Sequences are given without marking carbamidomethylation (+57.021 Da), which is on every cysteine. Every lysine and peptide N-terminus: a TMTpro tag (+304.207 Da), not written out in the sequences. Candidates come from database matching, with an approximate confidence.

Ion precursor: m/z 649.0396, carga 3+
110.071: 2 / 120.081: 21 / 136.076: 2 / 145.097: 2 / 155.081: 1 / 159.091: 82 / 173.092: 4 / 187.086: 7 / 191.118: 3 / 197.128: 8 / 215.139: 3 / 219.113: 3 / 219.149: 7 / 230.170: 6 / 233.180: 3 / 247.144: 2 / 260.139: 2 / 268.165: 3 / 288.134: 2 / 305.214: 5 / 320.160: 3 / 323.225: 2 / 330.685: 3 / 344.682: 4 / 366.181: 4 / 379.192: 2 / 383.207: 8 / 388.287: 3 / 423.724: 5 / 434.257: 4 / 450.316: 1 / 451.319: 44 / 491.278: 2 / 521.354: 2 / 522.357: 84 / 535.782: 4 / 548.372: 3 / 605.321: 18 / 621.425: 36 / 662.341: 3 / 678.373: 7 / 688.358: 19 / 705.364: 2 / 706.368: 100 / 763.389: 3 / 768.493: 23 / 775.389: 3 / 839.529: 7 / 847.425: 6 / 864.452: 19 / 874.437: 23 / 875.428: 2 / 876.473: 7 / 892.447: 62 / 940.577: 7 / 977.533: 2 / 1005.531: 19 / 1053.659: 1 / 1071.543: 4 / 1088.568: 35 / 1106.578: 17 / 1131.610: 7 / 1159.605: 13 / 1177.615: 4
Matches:
* EGNTWLTAFVAK	0.99
Modifications: only the fixed ones; Formula: C78[13C]14H143N17[15N]4O24; Calculated monoisotopic mass: 1944.0966 Da; Mass error: +0.2 ppm; Bonds covered: 11 of 11; Source protein: Alpha-2-macroglobulin-like protein 1 (LOC103063139, A0A9F5J6T7); Residues the ladder does not order: none
Interpreted peaks: 120.08: imm. F, 145.10: internal-TA-28, 155.08: internal-TA-18, 159.09: imm. W, 173.09: internal-TA, 191.12: internal-AF-28, 197.13: internal-LT-18, 215.14: internal-LT, 219.11: internal-AF, 219.15: internal-FV-28, 247.14: internal-FV, 260.14: internal-TW-28, 288.13: internal-TW, 305.21: tag ion, 320.16: internal-TAF, 434.26: b1, 451.32: y1, 491.28: b2, 522.36: y2, 605.32: b3, 621.43: y3, 678.37: a4, 688.36: b4-18, 706.37: b4, 768.49: y4, 839.53: y5, 864.45: a5, 874.44: b5-18, 875.43: b5-17, 892.45: b5, 940.58: y6, 977.53: a6, 1005.53: b6, 1053.66: y7, 1088.57: b7-18, 1106.58: b7, 1159.61: b8-18, 1177.62: b8

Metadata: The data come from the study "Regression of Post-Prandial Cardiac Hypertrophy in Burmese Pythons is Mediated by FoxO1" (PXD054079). Sampled organism(s): Python bivittatus. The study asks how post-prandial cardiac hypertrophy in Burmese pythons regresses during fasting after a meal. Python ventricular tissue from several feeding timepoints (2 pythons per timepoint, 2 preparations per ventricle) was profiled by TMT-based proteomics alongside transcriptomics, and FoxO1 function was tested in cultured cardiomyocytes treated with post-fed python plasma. Sample details: material: heart ventricle tissue; mixed: pooled feeding timepoints (TMT multiplex). The protease here was trypsin. What were the spectra measured on? Q Exactive HF-X. Processing: isotope clusters collapsed and converted to charge 1; other peaks left as measured.